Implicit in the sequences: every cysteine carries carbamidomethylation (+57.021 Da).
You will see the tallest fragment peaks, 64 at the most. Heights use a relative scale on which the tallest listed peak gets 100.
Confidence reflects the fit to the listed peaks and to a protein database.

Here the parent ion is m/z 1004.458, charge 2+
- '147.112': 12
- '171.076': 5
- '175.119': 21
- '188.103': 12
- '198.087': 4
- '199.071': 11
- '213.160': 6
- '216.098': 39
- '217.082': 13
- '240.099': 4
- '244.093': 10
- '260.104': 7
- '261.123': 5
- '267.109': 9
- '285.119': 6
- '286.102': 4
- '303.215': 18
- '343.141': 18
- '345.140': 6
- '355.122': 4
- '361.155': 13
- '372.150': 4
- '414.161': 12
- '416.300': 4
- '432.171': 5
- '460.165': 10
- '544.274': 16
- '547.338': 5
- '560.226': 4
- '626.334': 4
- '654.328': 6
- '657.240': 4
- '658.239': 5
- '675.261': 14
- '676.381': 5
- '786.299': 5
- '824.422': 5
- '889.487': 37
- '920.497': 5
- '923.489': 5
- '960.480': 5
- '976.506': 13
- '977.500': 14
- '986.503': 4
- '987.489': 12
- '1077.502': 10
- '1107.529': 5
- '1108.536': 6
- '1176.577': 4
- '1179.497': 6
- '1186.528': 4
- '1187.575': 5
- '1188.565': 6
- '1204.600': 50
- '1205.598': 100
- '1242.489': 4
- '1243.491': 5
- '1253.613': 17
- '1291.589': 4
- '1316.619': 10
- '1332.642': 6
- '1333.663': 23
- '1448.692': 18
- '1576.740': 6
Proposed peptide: NTSEQDQPMGGWEMIRK via the M+1 peak
Certainty: fairly confident, 90%
Monoisotopic mass: 2005.8986 Da | Explained intensity: 55% | Bond coverage: 12 of 16 | From protein: Lamin-B1 (LMNB1, P20700)
Assignments: 1205.598 -> y10 M+1; 1204.600 -> y10; 216.098 -> b2; 303.215 -> y2; 343.141 -> int PMGG; 675.261 -> b6; 976.506 -> y8; 414.161 -> b4-H2O; 147.112 -> y1; 188.103 -> a2; 199.071 -> b2-NH3; 460.165 -> int SEQD; 1332.642 -> y11; 1108.536 -> y9 M+1; 345.140 -> int SEQ; 285.119 -> b3-H2O; 432.171 -> b4; 676.381 -> y5; 547.338 -> y4; 786.299 -> b7-NH3; 1107.529 -> y9; 658.239 -> b6-NH3; 1187.575 -> y10-NH3; 560.226 -> b5; 372.150 -> int QDQ; 286.102 -> b3-NH3; 198.087 -> b2-H2O; 657.240 -> b6-H2O; 416.300 -> y3

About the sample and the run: The sample was prepared from Homo sapiens. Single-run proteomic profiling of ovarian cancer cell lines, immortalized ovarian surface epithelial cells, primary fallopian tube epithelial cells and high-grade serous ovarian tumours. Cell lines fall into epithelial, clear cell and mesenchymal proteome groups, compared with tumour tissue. The sample: material: cell line; strain: OVKATE. Proteins were cut into peptides with trypsin. Fragmentation by HCD.